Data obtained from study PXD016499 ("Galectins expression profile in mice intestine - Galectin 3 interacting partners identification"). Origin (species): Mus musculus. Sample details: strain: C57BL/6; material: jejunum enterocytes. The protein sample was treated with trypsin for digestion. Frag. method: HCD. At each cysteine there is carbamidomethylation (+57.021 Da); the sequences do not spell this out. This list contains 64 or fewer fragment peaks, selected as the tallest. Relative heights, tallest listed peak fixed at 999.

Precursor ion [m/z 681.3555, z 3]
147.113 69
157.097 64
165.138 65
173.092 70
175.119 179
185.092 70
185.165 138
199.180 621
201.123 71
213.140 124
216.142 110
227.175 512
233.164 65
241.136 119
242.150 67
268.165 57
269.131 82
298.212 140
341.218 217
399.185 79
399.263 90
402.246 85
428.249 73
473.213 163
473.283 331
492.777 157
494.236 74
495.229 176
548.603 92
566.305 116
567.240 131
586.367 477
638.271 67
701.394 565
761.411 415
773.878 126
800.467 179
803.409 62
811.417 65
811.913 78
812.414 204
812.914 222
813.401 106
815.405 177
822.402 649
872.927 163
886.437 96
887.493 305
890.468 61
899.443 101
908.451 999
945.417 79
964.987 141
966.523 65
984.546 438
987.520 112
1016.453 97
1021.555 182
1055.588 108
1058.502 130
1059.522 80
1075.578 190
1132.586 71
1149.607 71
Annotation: 175.119 = y(1) +R | 402.246 = y(3) +NI | 473.283 = y(4) +A | 586.367 = y(5) +I | 701.394 = y(6) +D | 800.467 = y(7) +V | 887.493 = y(8) +S | 984.546 = y(9) +P | 492.777 = y(9) 2+ | 1055.588 = y(10) +A | 773.878 = y(14) 2+ | 822.402 = y(15) 2+ +P | 872.927 = y(16) 2+ +T | 908.451 = y(17) 2+ +A | 964.987 = y(18) 2+ +L | 227.175 = b(2) +IL | 298.212 = b(3) +A | 399.263 = b(4) +T | 813.401 = y(15)-H2O 2+ | 899.443 = y(17)-H2O 2+ | 199.180 = a(2) | 157.097 = int(PS-CO) | 173.092 = int(AT) | 185.092 = int(PS) | 399.185 = int(PSVD)
Potential peptides:
1. ILATPPQEDAPSVDIANIR with a sodium ion in place of a proton (+21.982 Da) (unlocalised)	90%
From protein: Transketolase (Tkt, P40142); Taxon: Mus musculus